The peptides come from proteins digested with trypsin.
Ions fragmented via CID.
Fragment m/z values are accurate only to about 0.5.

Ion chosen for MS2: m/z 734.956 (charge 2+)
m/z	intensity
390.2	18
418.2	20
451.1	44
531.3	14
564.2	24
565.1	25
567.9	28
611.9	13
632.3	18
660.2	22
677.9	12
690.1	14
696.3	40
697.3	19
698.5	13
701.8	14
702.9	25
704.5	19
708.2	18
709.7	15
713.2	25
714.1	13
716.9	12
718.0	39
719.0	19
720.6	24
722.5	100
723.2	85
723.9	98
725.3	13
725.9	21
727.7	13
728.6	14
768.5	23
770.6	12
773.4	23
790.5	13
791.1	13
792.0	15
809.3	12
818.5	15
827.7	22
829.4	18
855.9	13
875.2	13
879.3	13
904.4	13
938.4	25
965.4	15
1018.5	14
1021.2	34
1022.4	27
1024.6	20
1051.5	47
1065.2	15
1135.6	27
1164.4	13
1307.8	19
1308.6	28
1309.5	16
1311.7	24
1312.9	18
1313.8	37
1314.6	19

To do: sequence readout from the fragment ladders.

The precursor at m/z 734.956 with charge 2+ has a neutral mass of 1467.897 Da.

Series: y; read from: C-terminus; start: water plus a proton (19.018):
y1 451.1: +432.1 = K(+304.21)
y2 565.1: +114.0 = N
y3 696.3: +131.2 = M
y4 809.3: +113.0 = L/I
y5 938.4: +129.1 = E
y6 1051.5: +113.1 = L/I
From the last y ion to the whole peptide (MH+): 417.4 = L/I with the terminal +304.21

The b-ion series, read from the N-terminus, with a start of 1.007 (one proton):
b1 418.2: +417.2 = L/I with the terminal +304.21
b2 531.3: +113.1 = L/I
b3 660.2: +128.9 = E
b4 773.4: +113.2 = L/I
b5 904.4: +131.0 = M
b6 1018.5: +114.1 = N
What is left from the last b ion to MH+ less water: 432.4 = K(+304.21)

The matched peptide is (+304.21)-IIELMNK(+304.21), calculated mass 1467.894 Da. Telling L from I takes more than these masses.

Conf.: almost certain, 99%
Peak labels: a1 (390.2), b1 (418.2), y1 (451.1), b2 (531.3), y2 (565.1), a3 (632.3), b3 (660.2), y3 (696.3), y3 isotope (697.3), prec-H2O 2+ (725.9), b4 (773.4), y4 (809.3), b5 (904.4), y5 (938.4), b6 (1018.5), y6 (1051.5)